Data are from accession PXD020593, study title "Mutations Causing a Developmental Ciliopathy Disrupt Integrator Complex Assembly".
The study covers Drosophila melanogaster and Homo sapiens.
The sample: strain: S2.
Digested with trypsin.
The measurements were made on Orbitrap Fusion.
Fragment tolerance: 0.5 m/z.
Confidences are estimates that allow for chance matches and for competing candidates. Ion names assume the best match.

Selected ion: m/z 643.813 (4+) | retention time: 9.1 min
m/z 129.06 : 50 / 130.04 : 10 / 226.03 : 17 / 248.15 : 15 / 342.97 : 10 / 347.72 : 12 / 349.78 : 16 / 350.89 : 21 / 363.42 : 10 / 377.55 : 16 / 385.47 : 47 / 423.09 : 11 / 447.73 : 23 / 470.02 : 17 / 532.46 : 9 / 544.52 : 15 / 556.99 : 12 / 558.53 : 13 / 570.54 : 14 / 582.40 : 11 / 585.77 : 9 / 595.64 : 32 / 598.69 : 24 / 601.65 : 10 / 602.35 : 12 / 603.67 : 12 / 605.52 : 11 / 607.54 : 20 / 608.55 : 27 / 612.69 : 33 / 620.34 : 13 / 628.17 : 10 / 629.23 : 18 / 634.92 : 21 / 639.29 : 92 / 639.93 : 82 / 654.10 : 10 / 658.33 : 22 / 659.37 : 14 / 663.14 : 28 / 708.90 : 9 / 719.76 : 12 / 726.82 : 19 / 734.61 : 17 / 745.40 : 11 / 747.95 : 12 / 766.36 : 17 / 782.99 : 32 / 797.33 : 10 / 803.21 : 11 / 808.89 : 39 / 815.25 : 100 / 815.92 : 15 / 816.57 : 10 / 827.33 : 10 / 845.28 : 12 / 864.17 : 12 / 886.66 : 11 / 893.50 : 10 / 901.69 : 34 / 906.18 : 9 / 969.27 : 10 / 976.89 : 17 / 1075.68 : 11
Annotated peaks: {"248.15": "y2", "385.47": "y3", "845.28": "y7", "808.89": "y14^2+", "901.69": "y16^2+", "782.99": "y21^3+", "226.03": "b2", "129.06": "y1-H2O", "556.99": "b11-H2O^2+", "827.33": "b8 or y7-H2O", "639.29": "precursor-H2O^4+"}
Leading candidate: KPEDKGN[Deamidated]GESSKPKDEMEVTHTK
Match confidence: tentative, 60%
Other possibilities: KPEDKGNGESSKPKDEMEVTHTK via the M+1 peak, doubtful, 25%
The 1 Da shift has two readings: isotope or deamidation.
Source protein: MIP13707p (Caf1-105-RA, D0IQL0); Location: 513-535